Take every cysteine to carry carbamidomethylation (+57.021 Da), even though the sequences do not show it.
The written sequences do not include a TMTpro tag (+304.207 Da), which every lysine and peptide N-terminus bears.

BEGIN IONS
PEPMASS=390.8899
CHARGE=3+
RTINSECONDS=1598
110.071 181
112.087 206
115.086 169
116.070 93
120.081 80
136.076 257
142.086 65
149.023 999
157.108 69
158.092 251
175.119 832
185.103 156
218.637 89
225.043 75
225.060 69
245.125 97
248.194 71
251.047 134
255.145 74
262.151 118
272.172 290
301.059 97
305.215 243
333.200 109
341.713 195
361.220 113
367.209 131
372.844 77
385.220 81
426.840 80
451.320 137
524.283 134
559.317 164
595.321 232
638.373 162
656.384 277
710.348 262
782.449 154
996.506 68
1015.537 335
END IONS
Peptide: RDAYVSR 0.99
Formula: C44[13C]7H84N14[15N]2O15; Precursor mass error: +0.1 ppm; Intensity explained: 40%; Backbone bonds with an ion: 6 of 6; From protein: Glutathione reductase, mitochondrial (Gsr, P47791); Protein positions: 125-131; Protein's organism: Mus musculus; Neutral mass: 1169.648 Da; Stretches of unproven order: none
Explained peaks:
* 112.087 = immonium R-NH3
* 136.076 = immonium Y
* 157.108 = y(1)-H2O
* 158.092 = y(1)-NH3
* 175.119 = y(1)
* 245.125 = y(2)-NH3
* 262.151 = y(2)
* 305.215 = cleaved tag
* 361.220 = y(3)
* 524.283 = y(4)
* 559.317 = b(2)-NH3
* 595.321 = y(5)
* 710.348 = y(6)

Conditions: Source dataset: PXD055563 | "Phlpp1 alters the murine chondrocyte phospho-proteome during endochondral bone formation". Sample source (organism): Mus musculus. Experimental condition: material: chondrocytes; extract: phosphopeptide enriched (Fe-NTA); fraction: 07. enzyme=trypsin. MS used: Orbitrap Fusion Lumos.